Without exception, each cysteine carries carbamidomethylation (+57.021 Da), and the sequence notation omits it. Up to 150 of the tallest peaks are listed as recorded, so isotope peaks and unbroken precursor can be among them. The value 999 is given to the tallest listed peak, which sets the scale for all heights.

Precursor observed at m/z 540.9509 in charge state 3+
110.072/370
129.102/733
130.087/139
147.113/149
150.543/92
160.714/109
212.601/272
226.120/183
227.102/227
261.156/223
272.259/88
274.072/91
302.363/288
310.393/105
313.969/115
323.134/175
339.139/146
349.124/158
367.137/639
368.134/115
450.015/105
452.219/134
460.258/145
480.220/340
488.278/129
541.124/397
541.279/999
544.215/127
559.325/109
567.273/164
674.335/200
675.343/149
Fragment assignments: y1 +K 147.113 | y2 +N 261.156 | y4 +LN 488.278 | y5 +A 559.325 | y6 +D 674.335 | b3 +[Formyl]-NSH 367.137 | b4 +I 480.220 | b10++ 567.273 | y1-H2O 129.102 | y1-NH3 130.087 | b3-H2O 349.124 | a3 339.139 | int. PE 227.102 | immonium H 110.072 | y6 isotope 675.343
Best candidate: [Formyl]-NSHIKPELDALNNK
Chance of being right: 0.85
PTMs: formylation on the N-terminus
Elemental formula: C69H113N21O24
Monoisotopic mass: 1619.8267 Da
Mass error: +2.5 ppm
Intensity explained: 52%
Source protein: Mitochondrial inner membrane protein OXA1 (OXA1, P39952)
Protein positions: 157-170
Neutral mass: 1619.831 Da
Residues the ladder does not order: N1-H3, K5-L8, L11-N12

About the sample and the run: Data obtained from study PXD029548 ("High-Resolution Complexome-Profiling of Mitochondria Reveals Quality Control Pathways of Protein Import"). Origin (species): Saccharomyces cerevisiae. The sample: material: isolated mitochondria; extract: digitonin-solubilised protein complexes, blue native gel slice; fraction: gel slice 113. Proteolysis was carried out with trypsin. These spectra were measured on Orbitrap Exploris 480.